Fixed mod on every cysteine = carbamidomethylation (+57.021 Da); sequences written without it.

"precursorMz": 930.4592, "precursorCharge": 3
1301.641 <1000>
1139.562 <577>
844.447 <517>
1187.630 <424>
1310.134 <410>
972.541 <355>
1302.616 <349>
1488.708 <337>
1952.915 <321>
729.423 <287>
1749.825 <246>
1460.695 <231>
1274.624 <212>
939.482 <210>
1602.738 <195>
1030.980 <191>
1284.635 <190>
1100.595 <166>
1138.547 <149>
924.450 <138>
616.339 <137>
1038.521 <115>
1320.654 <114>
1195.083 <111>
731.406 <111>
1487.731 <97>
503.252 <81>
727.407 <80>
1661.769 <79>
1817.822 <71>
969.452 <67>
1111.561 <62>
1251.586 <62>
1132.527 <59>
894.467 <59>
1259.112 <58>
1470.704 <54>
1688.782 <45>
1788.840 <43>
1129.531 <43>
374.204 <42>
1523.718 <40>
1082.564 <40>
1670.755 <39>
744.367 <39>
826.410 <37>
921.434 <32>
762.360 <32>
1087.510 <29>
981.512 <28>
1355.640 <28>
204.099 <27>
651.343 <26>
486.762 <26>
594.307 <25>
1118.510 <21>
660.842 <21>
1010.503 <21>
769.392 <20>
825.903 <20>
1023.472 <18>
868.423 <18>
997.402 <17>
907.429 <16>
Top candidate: AVTELGRPDAEYWNSQKDILEQAR
Confidence in the match: very high
Alternatives: nothing close
PTMs: none; Monoisotopic mass: 2788.3780 Da; Matched intensity: 76%; Bonds covered: 16 of 23; From protein: HLA class II histocompatibility antigen, DRB1 beta chain (HLA-DRB1, P01911); Location: 78-101
Peak annotations: y4 = 503.252, y5 = 616.339, y6 = 729.423, y7 = 844.447, y8 = 972.541, y9 = 1100.595, y10 = 1187.630, y10++ = 594.307, y11++ = 651.343, y12 = 1487.731, y12++ = 744.367, y13++ = 825.903, y19++ = 1138.547, y20++ = 1195.083, y22++ = 1310.134, b7 = 727.407, b9 = 939.482, b10 = 1010.503, b11 = 1139.562, b12 = 1302.616, b13 = 1488.708, b14 = 1602.738, b16 = 1817.822, b18++ = 1030.980, b19++ = 1087.510, y17-NH3++ = 1023.472, y19-H2O++ = 1129.531, y22-NH3++ = 1301.641, b12-H2O = 1284.635, b13-H2O = 1470.704, a11 = 1111.561, a12 = 1274.624, precursor-H2O+++ = 924.450, y13++ 13C = 826.410

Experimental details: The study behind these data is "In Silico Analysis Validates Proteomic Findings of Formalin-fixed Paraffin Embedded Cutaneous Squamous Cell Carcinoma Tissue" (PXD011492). Sample organism: Homo sapiens. The study profiles the proteome of cutaneous squamous cell carcinoma against normal skin using formalin-fixed paraffin-embedded, laser-capture microdissected tissue. Tumor and matched normal skin from the same patients were analysed by label-free LC-MS/MS, and the altered proteins were checked against public protein and gene expression databases. Sample details: material: skin tissue, formalin-fixed paraffin-embedded, laser-capture microdissected; clinical group: cutaneous squamous cell carcinoma tumor. Proteolysis: trypsin. Acquisition instrument: LTQ Orbitrap.